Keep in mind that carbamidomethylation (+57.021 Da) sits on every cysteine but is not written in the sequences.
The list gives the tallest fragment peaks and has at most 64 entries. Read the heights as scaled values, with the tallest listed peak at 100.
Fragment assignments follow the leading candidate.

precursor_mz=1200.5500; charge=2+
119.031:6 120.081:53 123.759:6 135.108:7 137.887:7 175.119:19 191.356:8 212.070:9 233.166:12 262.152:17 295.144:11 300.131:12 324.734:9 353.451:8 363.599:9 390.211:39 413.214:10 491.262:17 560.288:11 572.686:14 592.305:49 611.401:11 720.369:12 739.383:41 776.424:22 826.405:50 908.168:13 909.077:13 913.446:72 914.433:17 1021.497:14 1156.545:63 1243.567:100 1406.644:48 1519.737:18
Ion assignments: {"imm(F)": 120.081, "y1": 175.119, "a2": 233.166, "y2": 262.152, "internal NNA": 300.131, "y4": 390.211, "internal LNNA": 413.214, "y5": 491.262, "b5": 560.288, "y6": 592.305, "y7": 739.383, "y8": 826.405, "y9": 913.446, "y11": 1156.545, "y12": 1243.567, "y13": 1406.644, "y14": 1519.737}
Putative peptide: FLNNAM(+15.99)SSLYSGWSSFTTGASR, 0.99
PTMs: oxidation on M6
Chemical formula: C105H154N28O35S
Calculated monoisotopic mass: 2399.0852 Da
Intensity explained: 76%
Source protein: ADP-ribosylation factor GTPase-activating protein 1 (ARFGAP1, Q8N6T3)
Organism: Homo sapiens
Neutral mass: 2399.085 Da
Order not shown by the fragments: F1-A5, M6-S8, G12-W13, G19-A20

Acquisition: In terms of species, the sample is from Homo sapiens. Fragmentation type: HCD.